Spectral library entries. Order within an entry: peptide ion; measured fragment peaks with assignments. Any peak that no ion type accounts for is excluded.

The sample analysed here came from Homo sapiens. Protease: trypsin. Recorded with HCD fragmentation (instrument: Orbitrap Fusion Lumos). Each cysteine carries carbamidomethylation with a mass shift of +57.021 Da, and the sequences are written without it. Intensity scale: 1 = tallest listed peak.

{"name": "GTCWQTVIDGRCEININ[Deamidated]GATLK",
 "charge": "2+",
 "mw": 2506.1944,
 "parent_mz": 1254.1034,
 "m_z": [260.197,301.097,319.107,361.245,432.282,475.176,489.303,604.330,633.245,716.282,717.415,723.873,734.293,815.350,831.457,833.361,928.434,946.445,1061.474,1245.099,1245.599,1428.725,1429.721,1446.736,1543.752,1544.745,1561.763,1674.846,1790.795,1874.961,1903.877],
 "ab": [0.16,0.21,0.18,0.21,0.10,0.10,1.00,0.82,0.09,0.09,0.13,0.11,0.11,0.24,0.16,0.15,0.11,0.11,0.10,0.21,0.49,0.09,0.10,0.87,0.12,0.15,0.70,0.26,0.14,0.12,0.26],
 "ion": ["y2","b3-H2O","b3","y3","y4","internal CWQ","y5","y6","b5","b6-H2O","y7","y13^2+","b6","b7-H2O","y8","b7","b8-H2O","b8","b9","parent-H2O^2+","parent-NH3^2+","y13-H2O","y13-NH3","y13","y14-H2O","y14-NH3","y14","y15","b15","y17","b16"]}
Confidence in the match: almost certain, 99%

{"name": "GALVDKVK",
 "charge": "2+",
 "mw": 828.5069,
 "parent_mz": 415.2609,
 "m_z": [101.071,129.066,129.102,130.086,147.113,242.150,246.181,343.198,351.231,374.276,442.266,456.281,489.303,570.360,588.371,701.455],
 "ab": [0.33,0.23,0.31,0.10,0.14,0.31,0.17,0.23,0.21,0.21,0.24,0.06,0.73,0.06,1.00,0.38],
 "ion": ["a2","b2","y1-H2O","y1-NH3","y1","b3","y2","internal VDK","y6^2+","y3","internal VDKV","internal LVDK","y4","y5-H2O","y5","y6"]}
Confidence in the match: almost certain, 99%